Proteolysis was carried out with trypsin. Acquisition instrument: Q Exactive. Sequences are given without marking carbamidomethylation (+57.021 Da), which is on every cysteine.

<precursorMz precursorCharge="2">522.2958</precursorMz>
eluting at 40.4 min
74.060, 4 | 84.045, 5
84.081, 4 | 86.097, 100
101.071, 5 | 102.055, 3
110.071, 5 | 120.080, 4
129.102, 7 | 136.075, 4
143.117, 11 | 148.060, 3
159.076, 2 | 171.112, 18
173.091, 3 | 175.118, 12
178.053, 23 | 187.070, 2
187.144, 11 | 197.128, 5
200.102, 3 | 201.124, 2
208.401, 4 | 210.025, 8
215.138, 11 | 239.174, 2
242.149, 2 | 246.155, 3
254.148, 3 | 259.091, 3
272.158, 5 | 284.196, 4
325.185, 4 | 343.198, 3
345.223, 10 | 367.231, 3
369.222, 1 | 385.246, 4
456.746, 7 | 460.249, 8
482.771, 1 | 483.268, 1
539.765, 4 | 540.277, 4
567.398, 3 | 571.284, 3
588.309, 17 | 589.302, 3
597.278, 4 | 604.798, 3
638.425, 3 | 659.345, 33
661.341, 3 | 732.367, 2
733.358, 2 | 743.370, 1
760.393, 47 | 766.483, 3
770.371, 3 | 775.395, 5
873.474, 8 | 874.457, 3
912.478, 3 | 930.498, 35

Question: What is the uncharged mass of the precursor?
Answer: Take the m/z, subtract 1.00728, multiply what remains by 2, and you get 1042.577 Da.

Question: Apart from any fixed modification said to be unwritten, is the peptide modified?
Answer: Negative.

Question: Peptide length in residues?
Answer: Its length is 10 residues.

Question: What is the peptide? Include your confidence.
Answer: IGLTAQDVAR
Confidence: confident

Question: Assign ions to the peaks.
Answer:
- immonium L/I, 86.097
- y(7), 760.393
- y(9), 930.498
- y(6), 659.345
- b(2), 171.112
- y(5), 588.309
- y(1), 175.118
- int LT-CO, 187.144
- int LT, 215.138
- a(2), 143.117
- y(3), 345.223
- y(4), 460.249
- y(8), 873.474
- y(9)-H2O²⁺, 456.746
- immonium Q, 101.071
- int LT-H2O, 197.128
- immonium Q-NH3, 84.045
- int GLT, 272.158
- immonium T, 74.060
- b(3), 284.196
- b(4), 385.246
- int TA, 173.091
- int GLT-H2O, 254.148
- y(2), 246.155
- y(5)-NH3, 571.284
- b(4)-H2O, 367.231
- int GLTA, 343.198
- int AQ, 200.102
- y(7)-NH3, 743.370

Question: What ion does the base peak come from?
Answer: m/z: 86.097 | Ion: immonium L/I | Description: the immonium ion of leucine or isoleucine

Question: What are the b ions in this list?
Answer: b2, b3 and b4.